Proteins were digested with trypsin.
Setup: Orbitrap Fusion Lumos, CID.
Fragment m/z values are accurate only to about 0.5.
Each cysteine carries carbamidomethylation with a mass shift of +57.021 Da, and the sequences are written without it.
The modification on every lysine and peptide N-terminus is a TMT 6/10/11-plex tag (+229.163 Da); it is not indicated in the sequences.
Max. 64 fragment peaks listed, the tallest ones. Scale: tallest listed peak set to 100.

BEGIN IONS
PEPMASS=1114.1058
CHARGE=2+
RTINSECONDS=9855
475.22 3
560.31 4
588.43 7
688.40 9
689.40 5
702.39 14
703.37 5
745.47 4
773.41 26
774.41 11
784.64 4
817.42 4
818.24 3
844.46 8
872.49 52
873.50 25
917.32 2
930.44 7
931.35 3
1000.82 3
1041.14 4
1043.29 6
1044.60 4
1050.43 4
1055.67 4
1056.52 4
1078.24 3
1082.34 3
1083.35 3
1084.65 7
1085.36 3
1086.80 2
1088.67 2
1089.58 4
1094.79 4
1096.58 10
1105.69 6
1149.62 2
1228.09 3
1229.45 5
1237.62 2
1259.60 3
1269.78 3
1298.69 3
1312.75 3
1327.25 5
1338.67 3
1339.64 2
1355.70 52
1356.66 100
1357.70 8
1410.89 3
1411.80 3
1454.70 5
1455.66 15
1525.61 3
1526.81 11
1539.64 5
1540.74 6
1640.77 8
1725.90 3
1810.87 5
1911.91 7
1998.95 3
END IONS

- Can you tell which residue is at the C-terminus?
  Arginine (R)

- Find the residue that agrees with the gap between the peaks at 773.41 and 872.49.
  Delta = 99.08; match: valine (V) (residue mass 99.07).

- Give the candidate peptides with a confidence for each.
  STGLNAVPSQILEGQWAAR
Certainty: confident, 99%

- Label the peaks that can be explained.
  y6 (688.40), y7 +E (817.42), y8 +L (930.44), y12 (1355.70), y13 +V (1454.70), b3 +STG (475.22), b4 +L (588.43), b5 +N (702.39), b6 +A (773.41), b7 +V (872.49), b12 (1410.89), y12-NH3 (1338.67), a4 (560.31), a6 (745.47), a7 (844.46), a11 (1269.78), y6 M+1 (689.40), b5 M+1 (703.37), b6 M+1 (774.41), b7 M+1 (873.50), y8 M+1 (931.35), y12-NH3 M+1 (1339.64), b12 M+1 (1411.80)

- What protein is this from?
  Integrin alpha-V (ITGAV, P06756), residues 410 to 428.

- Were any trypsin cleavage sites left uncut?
  There are none.

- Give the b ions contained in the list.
  b3, b4, b5, b6, b7 and b12.

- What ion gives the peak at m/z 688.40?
  Ion y6 is the peak at m/z 688.40: the last 6 residues (GQWAAR), charge 1+.